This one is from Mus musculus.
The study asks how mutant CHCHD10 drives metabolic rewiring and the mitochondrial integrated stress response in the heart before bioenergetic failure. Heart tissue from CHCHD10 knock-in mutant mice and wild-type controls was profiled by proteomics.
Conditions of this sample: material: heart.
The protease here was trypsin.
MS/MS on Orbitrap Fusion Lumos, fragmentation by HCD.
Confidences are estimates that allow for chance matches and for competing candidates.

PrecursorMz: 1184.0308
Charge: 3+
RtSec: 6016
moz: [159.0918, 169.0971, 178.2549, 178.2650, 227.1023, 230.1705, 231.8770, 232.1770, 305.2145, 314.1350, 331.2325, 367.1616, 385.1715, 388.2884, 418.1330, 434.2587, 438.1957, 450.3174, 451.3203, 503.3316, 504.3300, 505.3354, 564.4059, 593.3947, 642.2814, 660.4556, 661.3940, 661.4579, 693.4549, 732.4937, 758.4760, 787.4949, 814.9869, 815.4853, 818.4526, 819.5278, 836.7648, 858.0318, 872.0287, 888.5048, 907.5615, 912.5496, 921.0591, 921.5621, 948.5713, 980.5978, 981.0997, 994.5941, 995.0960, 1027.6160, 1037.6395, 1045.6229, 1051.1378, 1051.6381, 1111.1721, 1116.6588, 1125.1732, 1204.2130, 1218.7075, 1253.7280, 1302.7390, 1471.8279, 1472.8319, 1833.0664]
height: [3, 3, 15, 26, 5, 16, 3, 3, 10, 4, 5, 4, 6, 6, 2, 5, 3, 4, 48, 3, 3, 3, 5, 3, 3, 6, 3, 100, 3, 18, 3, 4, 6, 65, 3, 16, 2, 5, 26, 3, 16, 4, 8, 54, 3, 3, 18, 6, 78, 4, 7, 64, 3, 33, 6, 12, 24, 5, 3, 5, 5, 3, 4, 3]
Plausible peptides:
#1 (+304.21)-ESK(+304.21)K(+304.21)EDLAFIFWAPENAPLK(+304.21) - 75%
Measured neutral mass: 3549.071 Da
Annotation:
imm(W) 159.09
cleaved tag 305.21
y3 2+ 331.23
b1 434.26
y1 451.32
y2 564.41
y3 661.46
b4 2+ 693.45
y4 732.49
b6 2+ 815.49
b7 2+ 872.03
b8 2+ 907.56
b10 2+ 1037.64
b11 2+ 1111.17
b12 2+ 1204.21